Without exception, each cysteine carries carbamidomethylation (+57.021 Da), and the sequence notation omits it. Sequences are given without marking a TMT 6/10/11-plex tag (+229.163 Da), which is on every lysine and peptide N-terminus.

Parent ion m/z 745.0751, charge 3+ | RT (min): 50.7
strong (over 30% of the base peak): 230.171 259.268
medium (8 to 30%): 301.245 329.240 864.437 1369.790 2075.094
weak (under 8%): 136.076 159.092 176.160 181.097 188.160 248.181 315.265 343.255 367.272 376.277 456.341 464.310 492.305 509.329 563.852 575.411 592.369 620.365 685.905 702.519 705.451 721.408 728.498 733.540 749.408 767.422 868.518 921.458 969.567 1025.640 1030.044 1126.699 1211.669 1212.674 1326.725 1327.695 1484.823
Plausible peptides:
* VYQEN(+0.98)GWTYEKK (0.99)
PTMs: deamidation on N5
Elemental formula: C95[13C]12H160N19[15N]3O29
Monoisotopic mass: 2232.2035 Da
Intensity explained: 43%
Protein: Uncharacterized protein YitL (yitL, O06747)
Protein's organism: Bacillus subtilis
Neutral mass: 2232.203 Da
Residues the ladder does not order: Y9-E10
Assignments: imm. Y at 136.076; imm. W at 159.092; cleaved tag at 230.171; a1 at 301.245; b1 at 329.240; y2^2 at 367.272; y1 at 376.277; a2 at 464.310; b2 at 492.305; y5^2 at 563.852; a3 at 592.369; b3 at 620.365; a4 at 721.408; y2 at 733.540; b4 at 749.408; b5 at 864.437; b6 at 921.458; y4 at 1025.640; y5 at 1126.699; y7 at 1369.790; y8 at 1484.823

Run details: Sample origin: Bacillus subtilis PY79. For digestion, trypsin was used. The data come from Orbitrap Fusion.